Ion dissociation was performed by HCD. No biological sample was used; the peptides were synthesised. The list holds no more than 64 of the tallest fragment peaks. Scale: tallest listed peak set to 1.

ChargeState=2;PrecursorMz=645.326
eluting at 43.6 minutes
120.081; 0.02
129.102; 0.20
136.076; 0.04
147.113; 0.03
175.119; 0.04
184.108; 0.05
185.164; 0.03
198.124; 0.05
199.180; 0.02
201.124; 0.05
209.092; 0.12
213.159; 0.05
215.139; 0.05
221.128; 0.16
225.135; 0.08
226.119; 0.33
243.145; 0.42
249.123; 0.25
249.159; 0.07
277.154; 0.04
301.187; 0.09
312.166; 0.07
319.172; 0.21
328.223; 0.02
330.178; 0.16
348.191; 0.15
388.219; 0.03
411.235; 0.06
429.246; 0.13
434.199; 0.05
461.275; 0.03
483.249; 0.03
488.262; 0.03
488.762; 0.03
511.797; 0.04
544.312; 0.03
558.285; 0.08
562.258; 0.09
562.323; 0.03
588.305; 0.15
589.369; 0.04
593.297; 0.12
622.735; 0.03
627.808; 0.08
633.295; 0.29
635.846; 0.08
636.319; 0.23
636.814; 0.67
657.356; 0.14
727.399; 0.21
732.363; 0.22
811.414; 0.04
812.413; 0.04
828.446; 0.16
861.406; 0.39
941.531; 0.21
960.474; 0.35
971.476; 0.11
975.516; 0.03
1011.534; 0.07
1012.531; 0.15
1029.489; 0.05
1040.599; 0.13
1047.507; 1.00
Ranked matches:
1) NKSVEVAQDGSR	99%
Formula: C51H88N18O21
Calculated mass: 1288.6371 Da
Matched intensity: 63%
Precursor neutral mass: 1288.637 Da
Stretches of unproven order: G10-S11
Peak identities: {"y10": 1047.507, "prec-NH3(2+)": 636.814, "b2": 243.145, "y8": 861.406, "y9": 960.474, "b2-NH3": 226.119, "y6": 633.295, "prec-H2O(2+)": 636.319, "y7": 732.363, "y3": 319.172, "b3": 330.178, "y11(2+)": 588.305, "b6": 657.356, "b4": 429.246, "b9": 971.476, "y5": 562.258, "b2-H2O": 225.135, "b5": 558.285, "b3-H2O": 312.166, "b4-H2O": 411.235, "y4": 434.199, "y10-H2O": 1029.489, "y1": 175.119}